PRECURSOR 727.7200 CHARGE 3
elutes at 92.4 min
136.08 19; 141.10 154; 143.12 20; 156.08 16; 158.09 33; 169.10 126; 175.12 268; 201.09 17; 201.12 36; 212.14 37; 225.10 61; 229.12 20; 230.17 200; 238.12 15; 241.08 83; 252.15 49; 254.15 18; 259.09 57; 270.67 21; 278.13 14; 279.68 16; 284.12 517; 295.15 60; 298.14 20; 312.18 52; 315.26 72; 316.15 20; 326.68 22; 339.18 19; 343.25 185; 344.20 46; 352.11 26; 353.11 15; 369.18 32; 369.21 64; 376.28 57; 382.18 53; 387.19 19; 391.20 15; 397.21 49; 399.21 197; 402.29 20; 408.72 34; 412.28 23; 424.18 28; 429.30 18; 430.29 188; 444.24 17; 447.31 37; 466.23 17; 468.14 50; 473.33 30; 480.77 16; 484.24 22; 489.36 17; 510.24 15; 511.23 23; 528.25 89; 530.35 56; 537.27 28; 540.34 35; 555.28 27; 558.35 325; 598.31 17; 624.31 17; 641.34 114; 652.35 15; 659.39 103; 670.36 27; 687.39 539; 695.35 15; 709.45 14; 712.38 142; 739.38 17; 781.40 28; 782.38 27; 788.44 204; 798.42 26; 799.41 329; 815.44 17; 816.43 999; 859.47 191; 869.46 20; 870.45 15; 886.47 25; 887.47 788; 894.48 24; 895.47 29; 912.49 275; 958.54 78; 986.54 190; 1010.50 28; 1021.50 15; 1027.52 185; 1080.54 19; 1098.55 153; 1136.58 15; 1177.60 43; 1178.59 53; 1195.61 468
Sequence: (tmt)-LSQEEAVPADLSALESHR
Est. probability: 0.99
Molecular formula: C90[13C]4H154N25[15N]O33 | Precursor error: +4.8 ppm | Protein: Microtubule-actin cross-linking factor 1, isoforms 1/2/3/4 (Macf1, Q9QXZ0) | Species: Mus musculus | Measured neutral mass: 2180.138 Da | Stretches of unproven order: none
Interpreted peaks: {"141.10": "int(PA-28)", "158.09": "y1-17", "169.10": "int(PA)", "175.12": "y1", "201.09": "int(EA)", "201.12": "int(LS)", "225.10": "int(SH)", "229.12": "int(DL)", "230.17": "whole tag", "241.08": "int(EE-18)", "259.09": "int(EE)", "284.12": "int(PAD)", "295.15": "y2-17", "298.14": "int(DLS-18)", "312.18": "y2", "315.26": "a1", "316.15": "int(DLS)", "343.25": "b1", "382.18": "y3-17", "387.19": "int(ADLS)", "391.20": "y7-18^2", "397.21": "int(EAVP)", "399.21": "y3", "402.29": "a2", "412.28": "b2-18", "430.29": "b2", "484.24": "int(PADLS)", "510.24": "y4-18", "511.23": "y4-17", "528.25": "y4", "530.35": "a3", "540.34": "b3-18", "555.28": "int(PADLSA)", "558.35": "b3", "598.31": "y11^2", "624.31": "y5-17", "641.34": "y5", "659.39": "a4", "670.36": "b4-17", "687.39": "b4", "695.35": "y6-17", "712.38": "y6", "781.40": "y7-18", "782.38": "y7-17", "788.44": "a5", "798.42": "b5-18", "799.41": "y7", "816.43": "b5", "859.47": "a6", "869.46": "b6-18", "870.45": "b6-17", "887.47": "b6", "894.48": "y8-18", "895.47": "y8-17", "912.49": "y8", "958.54": "a7", "986.54": "b7", "1010.50": "y9-17", "1027.52": "y9", "1080.54": "y10-18", "1098.55": "y10", "1177.60": "y11-18", "1178.59": "y11-17", "1195.61": "y11"}

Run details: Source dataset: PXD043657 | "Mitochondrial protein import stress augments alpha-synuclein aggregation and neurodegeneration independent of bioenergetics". This sample is of Mus musculus origin. Conditions of this sample: material: spinal cord, Triton X-100 insoluble fraction; extract: 0.5% Triton X-100 insoluble fraction. Proteolysis was carried out with trypsin. The instrument used was Orbitrap Fusion Lumos.